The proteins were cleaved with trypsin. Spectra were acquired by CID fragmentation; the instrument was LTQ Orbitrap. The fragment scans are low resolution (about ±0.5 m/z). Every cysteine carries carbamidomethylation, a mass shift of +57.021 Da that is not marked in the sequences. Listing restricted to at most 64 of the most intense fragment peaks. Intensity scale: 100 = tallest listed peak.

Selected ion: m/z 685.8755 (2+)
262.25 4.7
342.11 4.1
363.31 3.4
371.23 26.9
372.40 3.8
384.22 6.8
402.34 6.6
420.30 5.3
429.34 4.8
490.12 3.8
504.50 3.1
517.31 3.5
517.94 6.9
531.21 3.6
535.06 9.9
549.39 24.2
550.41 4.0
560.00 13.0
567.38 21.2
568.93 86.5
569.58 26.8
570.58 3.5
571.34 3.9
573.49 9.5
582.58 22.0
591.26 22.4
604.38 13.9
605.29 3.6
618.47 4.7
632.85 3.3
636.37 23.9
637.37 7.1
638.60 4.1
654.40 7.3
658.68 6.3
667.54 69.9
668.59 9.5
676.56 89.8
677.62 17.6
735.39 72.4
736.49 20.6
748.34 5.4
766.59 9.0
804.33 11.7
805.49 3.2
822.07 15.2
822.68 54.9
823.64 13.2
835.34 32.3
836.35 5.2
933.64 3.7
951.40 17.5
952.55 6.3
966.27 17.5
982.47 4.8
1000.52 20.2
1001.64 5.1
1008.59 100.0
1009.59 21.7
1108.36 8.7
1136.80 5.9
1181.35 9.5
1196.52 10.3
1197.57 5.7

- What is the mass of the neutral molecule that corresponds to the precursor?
  The expression (m/z − 1.00728) × 2 evaluates to 1369.736 Da.

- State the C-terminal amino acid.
  Arginine (R).

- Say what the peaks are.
  y3 +PVR (371.23), y5 +PV (567.38), y7 +PA (735.39), y8 +S (822.68), y9 +E (951.40), y10 +G (1008.59), y11 +K (1136.80), y11 2+ (568.93), y12 2+ +A (604.38), b3 +YAK (363.31), b4 +G (420.30), b6 +ES (636.37), b8 +PA (804.33), b10 +PV (1000.52), b12 +PV (1196.52), y9-H2O (933.64), y11-H2O 2+ (560.00), b4-H2O (402.34), b5-H2O (531.21), b6-H2O (618.47), b10-H2O (982.47), b5 or y5-H2O (549.39), prec-H2O 2+ (676.56), y3 isotope (372.40), b6 isotope (637.37), y7 isotope (736.49), y8 isotope (823.64), y9 isotope (952.55), b10 isotope (1001.64), y10 isotope (1009.59), b12 isotope (1197.57)

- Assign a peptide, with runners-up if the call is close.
  YAKGESPAPVPVR (99%)